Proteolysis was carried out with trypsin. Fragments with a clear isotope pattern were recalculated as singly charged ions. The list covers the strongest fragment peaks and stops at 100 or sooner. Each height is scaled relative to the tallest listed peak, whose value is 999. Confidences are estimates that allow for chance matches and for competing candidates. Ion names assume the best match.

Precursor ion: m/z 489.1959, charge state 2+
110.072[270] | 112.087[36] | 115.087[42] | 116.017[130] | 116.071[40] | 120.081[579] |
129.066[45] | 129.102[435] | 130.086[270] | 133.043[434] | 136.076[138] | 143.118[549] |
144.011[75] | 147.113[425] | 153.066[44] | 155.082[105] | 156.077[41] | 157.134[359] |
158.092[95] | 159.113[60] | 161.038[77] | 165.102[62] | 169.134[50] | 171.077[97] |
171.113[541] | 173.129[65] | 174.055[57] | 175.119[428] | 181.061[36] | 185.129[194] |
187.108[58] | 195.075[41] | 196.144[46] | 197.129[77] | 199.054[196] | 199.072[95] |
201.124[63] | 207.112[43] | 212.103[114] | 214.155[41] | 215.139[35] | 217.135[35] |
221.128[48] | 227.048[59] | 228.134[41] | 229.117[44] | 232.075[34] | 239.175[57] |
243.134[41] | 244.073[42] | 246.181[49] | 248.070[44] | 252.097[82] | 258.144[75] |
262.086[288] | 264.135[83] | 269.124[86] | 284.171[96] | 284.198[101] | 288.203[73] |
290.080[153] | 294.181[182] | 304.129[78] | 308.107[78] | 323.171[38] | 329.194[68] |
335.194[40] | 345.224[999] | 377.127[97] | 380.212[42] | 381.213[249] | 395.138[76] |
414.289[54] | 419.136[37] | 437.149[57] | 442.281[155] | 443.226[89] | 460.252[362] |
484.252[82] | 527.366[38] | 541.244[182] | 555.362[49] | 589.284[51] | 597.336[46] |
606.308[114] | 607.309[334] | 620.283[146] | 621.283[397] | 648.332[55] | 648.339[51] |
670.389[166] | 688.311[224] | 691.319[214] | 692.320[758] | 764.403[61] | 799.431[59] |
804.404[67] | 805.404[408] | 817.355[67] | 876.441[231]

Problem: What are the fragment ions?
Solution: y1 +K 147.113; y2 +F 294.181; y3 +S 381.213; y4 +C(cam) 541.244; y5 +F 688.311; y6 +E 817.355; b2 +C(cam)E 290.080; b3 +F 437.149; y1-H2O 129.102; y1-NH3 130.086; b3-H2O 419.136; a1 133.043; a2 262.086; int FC(cam)S-H2O 377.127; int FC(cam)S 395.138; imm(F) 120.081

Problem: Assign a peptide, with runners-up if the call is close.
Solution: C(cam)EFC(cam)SFK 99%

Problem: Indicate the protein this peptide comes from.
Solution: MOG interacting and ectopic P-granules protein 1 (LOC118267516, A0A9R0D267, Spodoptera frugiperda), residues 652 to 658 (not unique: other genes encoding it, 4).

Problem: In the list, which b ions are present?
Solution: b2 and b3.

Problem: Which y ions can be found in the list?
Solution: y1, y2, y3, y4, y5 and y6.